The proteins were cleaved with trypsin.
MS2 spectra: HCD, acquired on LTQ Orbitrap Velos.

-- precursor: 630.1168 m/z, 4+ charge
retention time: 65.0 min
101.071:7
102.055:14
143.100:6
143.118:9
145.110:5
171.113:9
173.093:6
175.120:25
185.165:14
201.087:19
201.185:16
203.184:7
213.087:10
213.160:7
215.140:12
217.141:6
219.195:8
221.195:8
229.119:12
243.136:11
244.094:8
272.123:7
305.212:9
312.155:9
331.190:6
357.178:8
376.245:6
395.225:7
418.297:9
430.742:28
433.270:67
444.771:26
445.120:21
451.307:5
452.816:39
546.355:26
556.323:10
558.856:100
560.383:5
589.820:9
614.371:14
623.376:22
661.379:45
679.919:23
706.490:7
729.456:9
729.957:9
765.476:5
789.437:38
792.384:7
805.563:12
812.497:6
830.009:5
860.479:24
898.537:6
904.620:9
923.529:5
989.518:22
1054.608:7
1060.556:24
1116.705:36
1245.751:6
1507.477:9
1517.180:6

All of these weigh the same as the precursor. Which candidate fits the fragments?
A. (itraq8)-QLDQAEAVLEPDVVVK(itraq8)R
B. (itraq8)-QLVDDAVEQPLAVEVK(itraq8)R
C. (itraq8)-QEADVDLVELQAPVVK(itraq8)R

(itraq8)-QLDQAEAVLEPDVVVK(itraq8)R, labeled A.

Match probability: 99%
Peak annotations: 101.071 Imm-Q, 102.055 Imm-E, 143.118 int. AV-CO, 171.113 int. AV, 173.093 int. AE-CO, 175.120 y1, 185.165 int. VL-CO, 201.087 int. AE, 213.087 int. PD, 213.160 int. VL, 215.140 int. LE-CO, 229.119 int. LD, 243.136 int. LE, 244.094 int. DQ, 272.123 int. AEA, 305.212 intact tag, 312.155 int. PDV, 357.178 int. LDQ, 433.270 b1, 452.816 y5²⁺, 546.355 b2, 558.856 y7²⁺, 614.371 y8-H2O²⁺, 623.376 y8²⁺, 661.379 b3, 679.919 y9²⁺, 706.490 y3, 729.456 y10²⁺, 729.957 y10²⁺ M+1, 789.437 b4, 805.563 y4, 860.479 b5, 904.620 y5, 989.518 b6, 1060.556 b7, 1116.705 y7, 1245.751 y8